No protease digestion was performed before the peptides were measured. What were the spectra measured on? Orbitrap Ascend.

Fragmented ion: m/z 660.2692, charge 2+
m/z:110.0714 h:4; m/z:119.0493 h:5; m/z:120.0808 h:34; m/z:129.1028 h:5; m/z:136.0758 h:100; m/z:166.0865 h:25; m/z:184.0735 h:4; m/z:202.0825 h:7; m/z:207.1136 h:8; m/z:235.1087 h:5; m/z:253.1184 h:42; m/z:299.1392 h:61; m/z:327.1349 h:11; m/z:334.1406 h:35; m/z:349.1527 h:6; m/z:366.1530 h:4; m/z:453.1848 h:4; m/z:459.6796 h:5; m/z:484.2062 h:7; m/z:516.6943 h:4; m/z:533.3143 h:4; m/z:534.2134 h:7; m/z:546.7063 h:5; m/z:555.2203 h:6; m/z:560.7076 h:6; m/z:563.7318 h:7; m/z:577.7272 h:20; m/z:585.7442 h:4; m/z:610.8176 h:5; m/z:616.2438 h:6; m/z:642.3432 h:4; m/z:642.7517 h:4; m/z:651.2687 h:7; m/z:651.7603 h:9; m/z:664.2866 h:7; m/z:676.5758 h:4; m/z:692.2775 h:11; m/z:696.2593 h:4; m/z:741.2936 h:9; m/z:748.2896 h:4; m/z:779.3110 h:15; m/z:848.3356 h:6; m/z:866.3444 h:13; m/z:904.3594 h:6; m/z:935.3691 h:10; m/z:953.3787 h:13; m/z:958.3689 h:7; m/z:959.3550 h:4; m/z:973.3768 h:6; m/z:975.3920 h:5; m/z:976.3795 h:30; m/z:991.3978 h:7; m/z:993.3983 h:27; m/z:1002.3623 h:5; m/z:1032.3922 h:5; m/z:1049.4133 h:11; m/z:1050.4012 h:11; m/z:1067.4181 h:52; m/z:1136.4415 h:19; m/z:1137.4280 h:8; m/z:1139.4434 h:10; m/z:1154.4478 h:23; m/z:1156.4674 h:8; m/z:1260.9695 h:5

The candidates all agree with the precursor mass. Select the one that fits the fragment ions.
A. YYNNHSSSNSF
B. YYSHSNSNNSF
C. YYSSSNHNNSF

A, YYNNHSSSNSF.

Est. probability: 0.99
What each peak is: 110.07 -> immonium H, 120.08 -> immonium F, 136.08 -> immonium Y, 166.09 -> y1, 184.07 -> int SN-H2O, 202.08 -> int SN, 235.11 -> y2-H2O, 253.12 -> y2, 299.14 -> a2, 327.13 -> b2, 349.15 -> y3-H2O, 366.15 -> int NNH, 453.18 -> int NNHS, 534.21 -> b9++, 555.22 -> b4, 577.73 -> b10++, 651.27 -> parent-H2O++, 651.76 -> parent-NH3++, 664.29 -> a5, 692.28 -> b5, 748.29 -> y7-NH3, 779.31 -> b6, 848.34 -> b7-H2O, 866.34 -> b7, 935.37 -> b8-H2O, 953.38 -> b8, 975.39 -> y9-H2O, 976.38 -> y9-NH3, 993.40 -> y9, 1049.41 -> b9-H2O, 1050.40 -> b9-NH3, 1067.42 -> b9, 1136.44 -> b10-H2O, 1137.43 -> b10-NH3, 1139.44 -> y10-NH3, 1154.45 -> b10, 1156.47 -> y10